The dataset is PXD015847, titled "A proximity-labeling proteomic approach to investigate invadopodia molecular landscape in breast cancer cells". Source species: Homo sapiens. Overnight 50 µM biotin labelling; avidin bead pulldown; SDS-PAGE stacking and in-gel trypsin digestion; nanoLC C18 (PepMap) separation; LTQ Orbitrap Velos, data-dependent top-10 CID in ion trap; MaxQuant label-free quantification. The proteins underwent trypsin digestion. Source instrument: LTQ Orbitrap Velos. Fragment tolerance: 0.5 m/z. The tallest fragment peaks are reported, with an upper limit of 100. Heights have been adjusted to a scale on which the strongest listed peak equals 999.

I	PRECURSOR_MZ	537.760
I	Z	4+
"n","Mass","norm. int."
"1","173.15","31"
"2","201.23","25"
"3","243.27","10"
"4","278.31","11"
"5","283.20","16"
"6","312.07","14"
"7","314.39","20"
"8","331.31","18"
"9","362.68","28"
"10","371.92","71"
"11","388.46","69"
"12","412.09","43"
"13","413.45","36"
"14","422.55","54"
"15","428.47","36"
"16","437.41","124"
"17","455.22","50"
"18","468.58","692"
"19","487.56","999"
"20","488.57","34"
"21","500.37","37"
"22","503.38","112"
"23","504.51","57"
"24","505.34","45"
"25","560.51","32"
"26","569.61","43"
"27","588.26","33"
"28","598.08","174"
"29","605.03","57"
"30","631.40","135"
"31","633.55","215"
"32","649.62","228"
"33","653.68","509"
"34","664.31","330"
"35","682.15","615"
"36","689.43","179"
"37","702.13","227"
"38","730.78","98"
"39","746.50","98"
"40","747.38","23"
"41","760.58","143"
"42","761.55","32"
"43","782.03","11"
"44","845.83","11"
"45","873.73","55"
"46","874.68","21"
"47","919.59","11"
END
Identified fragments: 428.47 (y4); 598.08 (y11²⁺); 633.55 (y12²⁺); 682.15 (y13²⁺); 730.78 (y14²⁺); 487.56 (y14³⁺); 588.26 (b6); 689.43 (b7); 760.58 (b15²⁺); 468.58 (b10-H2O²⁺)
Ranked matches:
1. ASGDKETPPAE(cam)GEGHEAPIAK, 20%
2. (cam)-ASGDKETPPAEGEGHEAPIAK, 15%
3. ASGDKETPPAEGE(cam)GHEAPIAK, 10%
4. ASGDKETPPAEGEGH(cam)EAPIAK, 10%